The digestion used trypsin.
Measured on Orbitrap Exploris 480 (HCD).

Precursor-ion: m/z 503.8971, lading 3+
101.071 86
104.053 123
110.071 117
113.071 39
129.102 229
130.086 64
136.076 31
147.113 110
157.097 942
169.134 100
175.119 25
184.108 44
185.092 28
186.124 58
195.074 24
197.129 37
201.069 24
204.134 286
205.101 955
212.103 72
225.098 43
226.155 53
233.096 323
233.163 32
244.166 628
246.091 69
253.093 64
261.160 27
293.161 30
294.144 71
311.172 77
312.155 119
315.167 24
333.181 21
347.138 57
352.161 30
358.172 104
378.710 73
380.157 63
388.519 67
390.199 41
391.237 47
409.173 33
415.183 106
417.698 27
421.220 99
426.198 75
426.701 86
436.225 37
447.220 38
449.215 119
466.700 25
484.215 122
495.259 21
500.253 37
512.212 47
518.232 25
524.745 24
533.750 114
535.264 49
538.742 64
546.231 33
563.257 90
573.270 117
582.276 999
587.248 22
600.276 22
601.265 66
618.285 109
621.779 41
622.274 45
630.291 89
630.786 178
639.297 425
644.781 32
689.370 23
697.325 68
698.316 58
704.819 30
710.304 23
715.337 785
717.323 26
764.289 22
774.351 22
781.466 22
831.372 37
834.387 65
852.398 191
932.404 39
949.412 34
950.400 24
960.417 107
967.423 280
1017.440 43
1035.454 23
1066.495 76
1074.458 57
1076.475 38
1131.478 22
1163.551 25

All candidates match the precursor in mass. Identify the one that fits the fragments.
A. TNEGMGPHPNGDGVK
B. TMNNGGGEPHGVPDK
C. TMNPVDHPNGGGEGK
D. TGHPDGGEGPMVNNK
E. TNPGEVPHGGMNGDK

Answer: C

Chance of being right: 99%
Explained peaks:
104.053,imm M
110.071,imm H
129.102,y1-18
130.086,y1-17
147.113,y1
169.134,internal PV-28
184.108,internal NP-28
186.124,y2-18
197.129,internal PV
204.134,y2
205.101,a2
212.103,internal NP
225.098,internal DH-28
233.096,b2
246.091,internal MN
253.093,internal DH
311.172,internal NPV
312.155,internal PVD
315.167,y3-18
333.181,y3
347.138,b3
352.161,internal VDH
358.172,y8(2+)
388.519,y12(3+)
390.199,y4
417.698,y9-18(2+)
426.198,internal NPVD
426.701,y9(2+)
447.220,y5
449.215,internal PVDH
484.215,y10(2+)
512.212,internal PNGGGE
524.745,y11-18(2+)
533.750,y11(2+)
573.270,y12-18(2+)
582.276,y12(2+)
600.276,y7-18
618.285,y7
630.291,y13-18(2+)
630.786,y13-17(2+)
639.297,y13(2+)
697.325,y8-18
698.316,y8-17
704.819,y14(2+)
715.337,y8
834.387,y9-18
852.398,y9
949.412,y10-18
950.400,y10-17
967.423,y10
1066.495,y11
1163.551,y12